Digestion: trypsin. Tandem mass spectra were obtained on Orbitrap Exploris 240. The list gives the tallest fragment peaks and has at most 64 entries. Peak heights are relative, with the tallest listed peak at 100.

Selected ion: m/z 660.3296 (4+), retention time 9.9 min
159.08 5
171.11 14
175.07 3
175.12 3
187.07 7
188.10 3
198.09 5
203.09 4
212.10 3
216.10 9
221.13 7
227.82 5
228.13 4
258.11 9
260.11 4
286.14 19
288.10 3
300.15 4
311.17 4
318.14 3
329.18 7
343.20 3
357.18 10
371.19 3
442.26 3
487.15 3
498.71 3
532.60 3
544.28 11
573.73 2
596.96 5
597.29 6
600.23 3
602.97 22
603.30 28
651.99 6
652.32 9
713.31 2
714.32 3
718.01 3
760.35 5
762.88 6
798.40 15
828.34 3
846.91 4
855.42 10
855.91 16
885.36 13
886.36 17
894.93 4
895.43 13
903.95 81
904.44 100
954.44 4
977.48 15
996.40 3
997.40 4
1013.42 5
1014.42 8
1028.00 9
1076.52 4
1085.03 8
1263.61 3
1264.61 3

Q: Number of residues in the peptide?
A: Residue count: 25.

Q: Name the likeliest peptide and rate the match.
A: VADALNTFPNATARIEGHTDNTGPR (confidence 99%)

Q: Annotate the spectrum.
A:
| m/z | ion |
|---|---|
| 159.08 | internal-TG |
| 171.11 | b2 |
| 175.12 | y1 |
| 187.07 | internal-AD |
| 188.10 | internal-NT-28 |
| 198.09 | internal-NT-18 |
| 212.10 | internal-PN |
| 216.10 | internal-NT |
| 228.13 | internal-LN |
| 258.11 | internal-ADA |
| 286.14 | b3 |
| 300.15 | internal-DAL |
| 329.18 | a4 |
| 357.18 | b4 |
| 371.19 | internal-ADAL |
| 532.60 | y15(3+) |
| 544.28 | y5 |
| 602.97 | y17(3+) |
| 603.30 | y17(3+)+i |
| 651.99 | y18(3+) |
| 652.32 | y18(3+)+i |
| 760.35 | y7 |
| 762.88 | y14(2+) |
| 798.40 | y15(2+) |
| 846.91 | y16-17(2+) |
| 855.42 | y16(2+) |
| 855.91 | y16(2+)+i |
| 894.93 | y17-18(2+) |
| 895.43 | y17-17(2+) |
| 903.95 | y17(2+) |
| 904.44 | y17(2+)+i |
| 954.44 | y9 |
| 977.48 | y18(2+) |
| 1028.00 | y19(2+) |
| 1076.52 | y20-17(2+) |
| 1085.03 | y20(2+) |

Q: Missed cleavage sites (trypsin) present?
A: 1: after R14.

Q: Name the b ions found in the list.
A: b2, b3 and b4.

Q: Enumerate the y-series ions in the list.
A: y1, y5, y7, y9, y14, y15, y16, y17, y18, y19 and y20.